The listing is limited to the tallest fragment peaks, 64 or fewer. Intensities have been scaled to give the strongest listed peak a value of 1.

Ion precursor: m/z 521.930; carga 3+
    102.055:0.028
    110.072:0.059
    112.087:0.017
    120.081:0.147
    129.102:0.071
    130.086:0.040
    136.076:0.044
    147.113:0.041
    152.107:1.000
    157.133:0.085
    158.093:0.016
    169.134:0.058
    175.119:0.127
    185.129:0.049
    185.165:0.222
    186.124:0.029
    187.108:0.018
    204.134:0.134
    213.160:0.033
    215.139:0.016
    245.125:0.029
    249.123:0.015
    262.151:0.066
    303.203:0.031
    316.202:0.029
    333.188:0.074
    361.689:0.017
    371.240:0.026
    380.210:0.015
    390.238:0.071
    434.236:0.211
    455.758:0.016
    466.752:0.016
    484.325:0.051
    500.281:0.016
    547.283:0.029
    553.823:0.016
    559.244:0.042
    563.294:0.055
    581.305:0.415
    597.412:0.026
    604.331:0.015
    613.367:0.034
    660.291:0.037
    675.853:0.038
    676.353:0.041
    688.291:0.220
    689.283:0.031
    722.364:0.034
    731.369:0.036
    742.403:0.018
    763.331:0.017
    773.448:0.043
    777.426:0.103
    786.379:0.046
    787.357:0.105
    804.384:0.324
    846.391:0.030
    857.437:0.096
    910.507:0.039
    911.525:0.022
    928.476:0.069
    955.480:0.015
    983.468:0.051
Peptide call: DRETGEVK[+68.0262]FTASR
Confidence: 0.99
Modifications: crotonylation on K8 | Formula: C66H106N20O24 | Intensity explained: 34% | Cleavages seen: 8 of 12
Matched peaks:
    102.055:0.028 = Imm-E
    110.072:0.059 = ?
    112.087:0.017 = Imm-R-NH3
    120.081:0.147 = Imm-F
    129.102:0.071 = ?
    130.086:0.040 = ?
    136.076:0.044 = ?
    147.113:0.041 = ?
    152.107:1.000 = ?
    157.133:0.085 = ?
    158.093:0.016 = y1-NH3
    169.134:0.058 = ?
    175.119:0.127 = y1
    185.129:0.049 = ?
    185.165:0.222 = ?
    186.124:0.029 = ?
    187.108:0.018 = ?
    204.134:0.134 = ?
    213.160:0.033 = ?
    215.139:0.016 = ?
    245.125:0.029 = y2-NH3
    249.123:0.015 = ?
    262.151:0.066 = y2
    303.203:0.031 = ?
    316.202:0.029 = ?
    333.188:0.074 = y3
    361.689:0.017 = ?
    371.240:0.026 = ?
    380.210:0.015 = y6-H2O++
    390.238:0.071 = ?
    434.236:0.211 = y4
    455.758:0.016 = ?
    466.752:0.016 = ?
    484.325:0.051 = ?
    500.281:0.016 = ?
    547.283:0.029 = ?
    553.823:0.016 = ?
    559.244:0.042 = b5
    563.294:0.055 = y5-H2O
    581.305:0.415 = y5
    597.412:0.026 = ?
    604.331:0.015 = ?
    613.367:0.034 = ?
    660.291:0.037 = a6
    675.853:0.038 = ?
    676.353:0.041 = ?
    688.291:0.220 = b6
    689.283:0.031 = ?
    722.364:0.034 = ?
    731.369:0.036 = ?
    742.403:0.018 = ?
    763.331:0.017 = ?
    773.448:0.043 = ?
    777.426:0.103 = y6
    786.379:0.046 = ?
    787.357:0.105 = b7
    804.384:0.324 = ?
    846.391:0.030 = ?
    857.437:0.096 = ?
    910.507:0.039 = ?
    911.525:0.022 = ?
    928.476:0.069 = ?
    955.480:0.015 = ?
    983.468:0.051 = ?

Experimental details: Sample organism: Escherichia coli. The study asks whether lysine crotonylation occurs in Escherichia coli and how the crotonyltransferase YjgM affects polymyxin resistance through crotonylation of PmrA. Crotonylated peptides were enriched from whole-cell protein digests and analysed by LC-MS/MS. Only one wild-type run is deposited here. Whole-cell protein digested with trypsin; crotonyl-lysine peptides enriched with anti-crotonyl resin; nanoLC on a 15 cm C18 column with a 40 min gradient; NSI Q Exactive Plus MS/MS. Conditions of this sample: material: whole-cell protein; genotype: wild type; extract: crotonyl-lysine peptide enrichment. Proteins were proteolysed with trypsin. Fragmentation type: HCD.